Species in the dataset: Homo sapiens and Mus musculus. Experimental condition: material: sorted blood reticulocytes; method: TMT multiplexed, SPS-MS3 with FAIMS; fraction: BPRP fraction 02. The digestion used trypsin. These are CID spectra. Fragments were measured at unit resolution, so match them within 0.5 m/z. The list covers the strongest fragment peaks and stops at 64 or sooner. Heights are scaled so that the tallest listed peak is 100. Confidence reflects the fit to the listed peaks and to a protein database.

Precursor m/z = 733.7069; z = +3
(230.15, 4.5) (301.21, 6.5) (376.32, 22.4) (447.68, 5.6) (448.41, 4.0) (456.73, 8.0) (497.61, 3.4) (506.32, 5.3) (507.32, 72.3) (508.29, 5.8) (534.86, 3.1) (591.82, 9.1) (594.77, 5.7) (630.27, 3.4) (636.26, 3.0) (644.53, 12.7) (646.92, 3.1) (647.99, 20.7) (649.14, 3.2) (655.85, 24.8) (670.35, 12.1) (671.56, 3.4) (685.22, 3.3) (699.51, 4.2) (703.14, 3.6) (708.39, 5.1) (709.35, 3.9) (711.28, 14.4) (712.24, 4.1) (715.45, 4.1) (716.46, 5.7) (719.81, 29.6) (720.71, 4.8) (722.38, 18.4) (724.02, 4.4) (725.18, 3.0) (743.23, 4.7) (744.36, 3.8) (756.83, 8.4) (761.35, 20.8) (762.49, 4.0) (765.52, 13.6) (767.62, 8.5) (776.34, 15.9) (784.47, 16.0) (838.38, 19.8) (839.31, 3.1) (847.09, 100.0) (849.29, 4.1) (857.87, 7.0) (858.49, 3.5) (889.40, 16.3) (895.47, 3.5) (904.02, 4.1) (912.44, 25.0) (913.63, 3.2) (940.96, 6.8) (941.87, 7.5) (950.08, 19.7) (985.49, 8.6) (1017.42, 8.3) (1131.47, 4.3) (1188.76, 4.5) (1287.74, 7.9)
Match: TQAPSYLQQNGVQNYMK[TMT6plex] (99%)
Chemical formula: C93[13C]4H152N25[15N]O30S; Calculated monoisotopic mass: 2198.0993 Da; Intensity explained: 77%; Backbone bonds with an ion: 14 of 16; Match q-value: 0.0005; Neutral mass: 2198.099 Da; Stretches of unproven order: T1-Q2, P4-S5
Peak identities: 230.15 b2; 301.21 b3; 376.32 y1; 456.73 y5^2+; 506.32 y6^2+; 507.32 y2; 508.29 y2 iso1; 534.86 y7^2+; 591.82 y8^2+; 594.77 b11^2+; 630.27 b6-H2O; 644.53 b12^2+; 655.85 y9^2+; 670.35 y3; 708.39 b13^2+; 719.81 y10^2+; 756.83 b14-H2O^2+ or b14-NH3^2+; 761.35 b7; 762.49 b7 iso1; 765.52 b14^2+; 776.34 y11^2+; 784.47 y4; 838.38 b15-H2O^2+ or b15-NH3^2+; 847.09 b15^2+; 857.87 y12^2+; 889.40 b8; 895.47 y5-NH3; 912.44 y5; 913.63 y5 iso1; 940.96 y14-H2O^2+; 950.08 y14^2+; 985.49 y15^2+; 1017.42 b9; 1131.47 b10; 1287.74 b12